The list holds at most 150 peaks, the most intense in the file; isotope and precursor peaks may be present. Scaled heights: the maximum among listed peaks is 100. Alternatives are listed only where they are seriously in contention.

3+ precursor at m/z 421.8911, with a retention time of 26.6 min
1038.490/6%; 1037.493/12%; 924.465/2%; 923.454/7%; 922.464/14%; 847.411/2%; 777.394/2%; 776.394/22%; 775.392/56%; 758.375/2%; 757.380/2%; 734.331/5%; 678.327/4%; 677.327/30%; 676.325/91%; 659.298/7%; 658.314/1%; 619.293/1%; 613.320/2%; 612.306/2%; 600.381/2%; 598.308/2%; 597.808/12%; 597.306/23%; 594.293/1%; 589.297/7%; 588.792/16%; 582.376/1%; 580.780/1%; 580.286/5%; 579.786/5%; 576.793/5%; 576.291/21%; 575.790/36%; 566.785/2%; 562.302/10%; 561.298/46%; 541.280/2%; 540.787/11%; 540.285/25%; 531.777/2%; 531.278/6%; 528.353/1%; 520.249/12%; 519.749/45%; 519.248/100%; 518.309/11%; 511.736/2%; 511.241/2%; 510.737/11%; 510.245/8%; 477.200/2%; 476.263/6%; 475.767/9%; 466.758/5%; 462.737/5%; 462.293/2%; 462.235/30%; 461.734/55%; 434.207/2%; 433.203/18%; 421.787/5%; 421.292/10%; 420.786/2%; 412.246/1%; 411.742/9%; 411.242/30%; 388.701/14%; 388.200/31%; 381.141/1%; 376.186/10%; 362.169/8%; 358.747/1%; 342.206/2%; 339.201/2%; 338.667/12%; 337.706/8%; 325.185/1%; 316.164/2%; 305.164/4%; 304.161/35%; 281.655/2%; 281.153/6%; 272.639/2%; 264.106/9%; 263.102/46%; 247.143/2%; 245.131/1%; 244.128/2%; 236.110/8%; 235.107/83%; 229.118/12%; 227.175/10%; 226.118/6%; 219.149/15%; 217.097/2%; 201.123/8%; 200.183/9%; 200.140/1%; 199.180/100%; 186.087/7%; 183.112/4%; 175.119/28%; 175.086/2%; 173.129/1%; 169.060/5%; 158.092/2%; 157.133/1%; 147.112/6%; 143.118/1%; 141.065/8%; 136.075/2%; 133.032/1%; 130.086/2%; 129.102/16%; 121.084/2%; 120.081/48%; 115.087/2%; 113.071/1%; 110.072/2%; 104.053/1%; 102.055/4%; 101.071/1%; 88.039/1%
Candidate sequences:
- LIDFVDKEER | secure
Chemical formula: C56H90N14O19
Theoretical neutral mass: 1262.6507 Da
Precursor mass error: +0.6 ppm
Matched intensity: 78%
Peaks accounted for: 88.039 [imm(D)]; 102.055 [imm(E)]; 120.081 [imm(F)]; 121.084 [imm(F) iso1]; 158.092 [y1-NH3]; 175.119 [y1]; 199.180 [a2]; 200.183 [a2 iso1]; 201.123 [ID-CO internal]; 219.149 [FV-CO internal]; 227.175 [b2]; 229.118 [ID internal]; 235.107 [DF-CO internal]; 236.110 [DF-CO internal iso1]; 244.128 [DK internal]; 247.143 [FV internal]; 263.102 [DF internal]; 264.106 [DF internal iso1]; 272.639 [y4-NH3(2+)]; 281.153 [y4(2+)]; 281.655 [y4(2+) iso1]; 304.161 [y2]; 305.164 [y2 iso1]; 338.667 [y5(2+)]; 362.169 [DFV internal]; 376.186 [IDF internal]; 388.200 [y6(2+)]; 388.701 [y6(2+) iso1]; 433.203 [y3]; 434.207 [y3 iso1]; 461.734 [y7(2+)]; 462.235 [y7(2+) iso1]; 462.737 [y7(2+) iso2]; 477.200 [DFVD internal]; 510.245 [y8-H2O(2+)]; 510.737 [y8-NH3(2+)]; 511.241 [y8-NH3(2+) iso1]; 519.248 [y8(2+)]; 519.749 [y8(2+) iso1]; 520.249 [y8(2+) iso2]; 561.298 [y4]; 562.302 [y4 iso1]; 566.785 [y9-H2O(2+)]; 575.790 [y9(2+)]; 576.291 [y9(2+) iso1]; 576.793 [y9(2+) iso2]; 658.314 [y5-H2O]; 659.298 [y5-NH3]; 676.325 [y5]; 677.327 [y5 iso1]; 678.327 [y5 iso2]; 757.380 [y6-H2O]; 775.392 [y6]; 776.394 [y6 iso1]; 777.394 [y6 iso2]; 922.464 [y7]; 1037.493 [y8]; 1038.490 [y8 iso1]

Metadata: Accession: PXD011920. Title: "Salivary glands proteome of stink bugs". Recorded for this sample: material: salivary glands (mature females); extract: soluble protein, trypsin digest. Cleavage enzyme: trypsin. Instrument: Q Exactive Plus.